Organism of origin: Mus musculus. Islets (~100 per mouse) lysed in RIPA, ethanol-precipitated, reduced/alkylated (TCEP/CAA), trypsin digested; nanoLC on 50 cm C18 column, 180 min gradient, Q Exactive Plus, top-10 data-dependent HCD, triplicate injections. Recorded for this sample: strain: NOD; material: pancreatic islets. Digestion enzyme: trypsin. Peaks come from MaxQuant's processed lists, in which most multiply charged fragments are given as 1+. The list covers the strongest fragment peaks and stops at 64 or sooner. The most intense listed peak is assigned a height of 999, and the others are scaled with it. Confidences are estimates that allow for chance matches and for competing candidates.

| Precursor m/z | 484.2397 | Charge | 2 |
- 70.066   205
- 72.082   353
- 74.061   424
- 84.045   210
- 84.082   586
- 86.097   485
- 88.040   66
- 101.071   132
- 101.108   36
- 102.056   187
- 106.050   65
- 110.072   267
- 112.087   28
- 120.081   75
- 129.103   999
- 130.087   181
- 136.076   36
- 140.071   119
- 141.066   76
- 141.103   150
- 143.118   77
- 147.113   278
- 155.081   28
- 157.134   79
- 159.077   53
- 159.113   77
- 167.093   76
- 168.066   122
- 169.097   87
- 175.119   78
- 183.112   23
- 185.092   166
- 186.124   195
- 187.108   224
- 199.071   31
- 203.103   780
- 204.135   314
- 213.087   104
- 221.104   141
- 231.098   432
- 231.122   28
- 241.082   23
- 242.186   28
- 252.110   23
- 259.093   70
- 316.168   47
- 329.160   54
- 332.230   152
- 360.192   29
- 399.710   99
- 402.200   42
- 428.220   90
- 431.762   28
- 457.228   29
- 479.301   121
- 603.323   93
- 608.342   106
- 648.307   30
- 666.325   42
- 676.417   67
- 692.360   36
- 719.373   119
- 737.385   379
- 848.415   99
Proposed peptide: TEEEFK(+57.02)K
Reliability: 0.70
Lower-ranked matches: TEEEFKK(+57.02) (prob. 0.05); anything else (prob. 0.25)
The peaks do not settle the modification site.
Neutral mass: 966.465 Da
Peak annotations (first sequence):
74.061 → a1
84.045 → imm. E-H2O
84.082 → imm. K-NH3
101.108 → imm. K
102.056 → imm. E
120.081 → imm. F
129.103 → y1-H2O
130.087 → y1-NH3
147.113 → y1
203.103 → a2
213.087 → b2-H2O
231.098 → b2
332.230 → y2
360.192 → y5-H2O 2+
479.301 → y3
608.342 → y4
719.373 → y5-H2O
737.385 → y5
848.415 → y6-H2O